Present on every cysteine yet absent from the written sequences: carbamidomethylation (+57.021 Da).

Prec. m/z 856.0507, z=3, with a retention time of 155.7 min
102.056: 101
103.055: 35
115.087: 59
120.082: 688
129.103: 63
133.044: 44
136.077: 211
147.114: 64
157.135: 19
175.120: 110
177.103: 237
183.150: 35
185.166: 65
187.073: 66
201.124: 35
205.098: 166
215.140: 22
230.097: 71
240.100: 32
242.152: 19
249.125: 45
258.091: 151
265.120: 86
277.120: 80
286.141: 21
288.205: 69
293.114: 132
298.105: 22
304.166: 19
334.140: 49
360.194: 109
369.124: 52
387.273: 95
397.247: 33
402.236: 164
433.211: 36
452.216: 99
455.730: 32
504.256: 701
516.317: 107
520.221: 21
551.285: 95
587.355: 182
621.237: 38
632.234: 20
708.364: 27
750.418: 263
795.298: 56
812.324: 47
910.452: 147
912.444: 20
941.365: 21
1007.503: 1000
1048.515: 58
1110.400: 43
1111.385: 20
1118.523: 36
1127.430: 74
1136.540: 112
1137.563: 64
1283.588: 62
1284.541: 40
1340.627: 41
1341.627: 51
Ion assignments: [(175.120, "y1 +R"), (288.205, "y2 +L"), (387.273, "y3 +V"), (516.317, "y4 +E"), (587.355, "y5 +A"), (750.418, "y6 +Y"), (910.452, "y7 +C"), (455.730, "y7++"), (1007.503, "y8 +P"), (504.256, "y8++"), (1136.540, "y9 +E"), (1340.627, "y11 +GF"), (293.114, "b2 +YQ[Deamidated]"), (812.324, "b7"), (941.365, "b8 +E"), (1127.430, "b10 +GE"), (1118.523, "y9-H2O"), (795.298, "b7-NH3"), (1110.400, "b10-NH3"), (265.120, "a2"), (177.103, "int GF-CO"), (187.073, "int EG"), (205.098, "int GF"), (230.097, "int PC-CO"), (249.125, "int FE-CO"), (258.091, "int PC"), (277.120, "int FE"), (286.141, "int GEV"), (304.166, "int VGF"), (334.140, "int GFE"), (433.211, "int EVGF"), (621.237, "int PCYAE"), (102.056, "Imm-E"), (120.082, "Imm-F"), (133.044, "Imm-C(cam)"), (136.077, "Imm-Y"), (1341.627, "y11 isotope")]
Possible sequences:
#1 YQ[Deamidated]YGGNQEGEVGFEPCYAEVLR - high
Elemental formula: C113H160N28O39S; Theoretical neutral mass: 2565.1118 Da; Precursor error: +7.2 ppm; Backbone bonds with an ion: 14 of 21; Protein: Nucleoside diphosphate phosphatase ENTPD5 (ENTPD5, O75356); Residues: 288-309; Order taken from the database: Y1-Q2, Y3-Q7, G9-E10, G12-F13

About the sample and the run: The biological material was derived from Homo sapiens. Sample conditions: method: Q Exactive, LC-MS/MS. Proteins were subjected to digestion with trypsin. Acquired with HCD fragmentation.